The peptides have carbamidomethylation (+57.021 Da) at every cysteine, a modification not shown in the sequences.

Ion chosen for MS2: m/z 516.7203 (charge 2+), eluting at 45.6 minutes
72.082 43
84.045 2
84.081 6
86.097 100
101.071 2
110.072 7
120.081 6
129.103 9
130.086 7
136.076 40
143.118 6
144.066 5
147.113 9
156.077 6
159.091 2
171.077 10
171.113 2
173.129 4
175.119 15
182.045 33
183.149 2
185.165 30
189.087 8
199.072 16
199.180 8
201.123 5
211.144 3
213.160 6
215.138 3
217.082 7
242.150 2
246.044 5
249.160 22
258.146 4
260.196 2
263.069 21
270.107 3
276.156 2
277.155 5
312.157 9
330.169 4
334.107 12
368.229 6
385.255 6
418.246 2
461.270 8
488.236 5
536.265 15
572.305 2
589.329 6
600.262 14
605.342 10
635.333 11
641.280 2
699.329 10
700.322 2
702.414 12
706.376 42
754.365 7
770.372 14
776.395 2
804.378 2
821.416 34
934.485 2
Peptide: DM[Oxidation]AVM[Oxidation]MFR
Certainty: tentative, 55%
Other possibilities: DM[Oxidation]AVMM[Oxidation]FR, tentative, 45%
Protein: Heat shock protein 83 (Gp93, Q9VAY2) | Protein positions: 709-716 | Species: Drosophila melanogaster | Observed mass: 1031.426 Da
Fragment annotation, assuming the first: imm V at 72.082 | imm F at 120.081 | y1 at 175.119 | b2-CH4SO at 199.072 | b2 at 263.069 | b3-CH4SO at 270.107 | b3 at 334.107 | y4-CH4SO at 536.265 | y4 at 600.262 | y5-CH4SO at 635.333 | y5 at 699.329 | y6 at 770.372

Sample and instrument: In terms of species, the sample is from Drosophila melanogaster. Conditions of this sample: material: flight muscle. Proteolysis: trypsin. MS/MS on Q Exactive HF, fragmentation by HCD.